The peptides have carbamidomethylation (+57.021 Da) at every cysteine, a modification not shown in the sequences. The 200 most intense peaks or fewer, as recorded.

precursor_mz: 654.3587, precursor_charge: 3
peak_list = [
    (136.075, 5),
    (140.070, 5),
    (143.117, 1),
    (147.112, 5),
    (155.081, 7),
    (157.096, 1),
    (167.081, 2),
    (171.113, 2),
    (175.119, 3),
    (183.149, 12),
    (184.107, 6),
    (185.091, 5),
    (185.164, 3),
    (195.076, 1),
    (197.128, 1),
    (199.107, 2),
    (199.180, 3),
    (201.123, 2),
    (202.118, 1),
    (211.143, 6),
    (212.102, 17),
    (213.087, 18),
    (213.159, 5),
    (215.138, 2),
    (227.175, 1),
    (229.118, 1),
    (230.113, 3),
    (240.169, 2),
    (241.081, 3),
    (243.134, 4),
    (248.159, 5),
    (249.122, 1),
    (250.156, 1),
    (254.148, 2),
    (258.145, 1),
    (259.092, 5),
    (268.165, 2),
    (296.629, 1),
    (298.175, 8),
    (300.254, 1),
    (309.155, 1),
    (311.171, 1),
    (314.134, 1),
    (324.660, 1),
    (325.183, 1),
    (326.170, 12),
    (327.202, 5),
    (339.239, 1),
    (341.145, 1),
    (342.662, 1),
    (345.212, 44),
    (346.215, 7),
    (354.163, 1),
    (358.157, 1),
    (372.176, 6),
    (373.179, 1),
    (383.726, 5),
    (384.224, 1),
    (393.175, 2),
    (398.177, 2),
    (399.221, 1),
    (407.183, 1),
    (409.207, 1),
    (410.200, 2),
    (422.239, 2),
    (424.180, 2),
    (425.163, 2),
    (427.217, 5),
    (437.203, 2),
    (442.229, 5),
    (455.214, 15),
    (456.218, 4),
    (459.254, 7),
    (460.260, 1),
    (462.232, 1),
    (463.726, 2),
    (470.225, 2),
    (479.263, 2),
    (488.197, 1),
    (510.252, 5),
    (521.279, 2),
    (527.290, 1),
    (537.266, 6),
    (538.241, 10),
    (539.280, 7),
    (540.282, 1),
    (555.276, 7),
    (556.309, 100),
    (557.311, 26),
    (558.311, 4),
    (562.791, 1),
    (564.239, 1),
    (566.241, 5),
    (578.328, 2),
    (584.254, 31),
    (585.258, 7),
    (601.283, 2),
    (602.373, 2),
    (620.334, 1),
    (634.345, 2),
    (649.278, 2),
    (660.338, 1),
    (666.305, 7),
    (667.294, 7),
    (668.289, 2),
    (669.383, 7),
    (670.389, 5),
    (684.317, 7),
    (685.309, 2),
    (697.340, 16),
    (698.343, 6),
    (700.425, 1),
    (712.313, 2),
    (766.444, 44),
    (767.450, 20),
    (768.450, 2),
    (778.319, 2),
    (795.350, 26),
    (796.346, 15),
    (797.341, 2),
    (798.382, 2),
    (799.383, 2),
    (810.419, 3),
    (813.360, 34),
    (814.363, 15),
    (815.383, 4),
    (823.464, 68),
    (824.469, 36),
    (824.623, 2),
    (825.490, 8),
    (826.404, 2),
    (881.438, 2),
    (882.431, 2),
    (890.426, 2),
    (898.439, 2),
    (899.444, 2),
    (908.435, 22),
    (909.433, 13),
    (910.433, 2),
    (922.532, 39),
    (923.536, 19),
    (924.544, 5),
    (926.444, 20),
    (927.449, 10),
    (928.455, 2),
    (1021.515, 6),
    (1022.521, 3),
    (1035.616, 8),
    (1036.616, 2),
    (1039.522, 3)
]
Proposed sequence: QTPDIEEIIVGPLPNPTK - 99%
Mods: none | Error: +1.3 ppm | Matched intensity: 83% | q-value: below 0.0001 | Organism: Mytilus edulis | Observed mass: 1960.054 Da
Peak identities: y1+ (147.112), y2+ (248.159), y3+ (345.212), y4+ (459.254), y5+ (556.309), y7+ (766.444), y7++ (383.726), y8+ (823.464), y9+ (922.532), y10+ (1035.616), b2+ (230.113), b5+ (555.276), b6+ (684.317), b7+ (813.360), b8+ (926.444), b9+ (1039.522), y3-H2O+ (327.202), y4-NH3+ (442.229), y5-NH3+ (539.280), b2-H2O+ (212.102), b2-NH3+ (213.087), b3-H2O+ (309.155), b4-H2O+ (424.180), b4-NH3+ (425.163), b5-H2O+ (537.266), b6-H2O+ (666.305), b6-NH3+ (667.294), b7-H2O+ (795.350), b8-H2O+ (908.435), b9-H2O+ (1021.515), a2+ (202.118), int(GP) (155.081), int(VG) (157.096), int(TP-CO) (171.113), int(PL-CO) (183.149), int(IV-CO) (185.164), int(TP) (199.107), int(II-CO) (199.180), int(DI-CO) (201.123), int(PL) (211.143), int(IV) (213.159), int(IE-CO) (215.138), int(II) (227.175), int(DI) (229.118), int(EE-H2O) (241.081), int(IE) (243.134), int(VGP) (254.148), int(EE) (259.092), int(GPL) (268.165), int(TPD) (314.134), int(PDI) (326.170), int(IEE-H2O) (354.163), int(DIE) (358.157), int(IEE) (372.176), int(PNPT) (410.200), int(PLPN) (422.239), int(TPDI) (427.217), int(PDIE) (455.214), int(PDIEE) (584.254), int(PLPNPT) (620.334), int(PDIEEI) (697.340), y3+ 13C (346.215), int(IEE) 13C (373.179), y7++ 13C (384.224), int(PDIE) 13C (456.218), y4+ 13C (460.260), y5-NH3+ 13C (540.282), y5+ 13C (557.311), y5+ 13C2 (558.311), int(PDIEE) 13C (585.258), int(PDIEEI) 13C (698.343), y7+ 13C (767.450), y7+ 13C2 (768.450), b7+ 13C (814.363), y8+ 13C (824.469), b8-H2O+ 13C (909.433), b8-H2O+ 13C2 (910.433), y9+ 13C (923.536), y9+ 13C2 (924.544), b8+ 13C (927.449), b8+ 13C2 (928.455), b9-H2O+ 13C (1022.521), y10+ 13C (1036.616)

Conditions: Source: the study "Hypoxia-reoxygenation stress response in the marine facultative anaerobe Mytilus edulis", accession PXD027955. The analysed material came from Mytilus edulis. Sample conditions: material: digestive gland mitochondria; extract: phosphoprotein enrichment; treatment: hypoxia-reoxygenation (10 min anoxia, 15 min reoxygenation). Cleaved with trypsin. MS instrument: Q Exactive.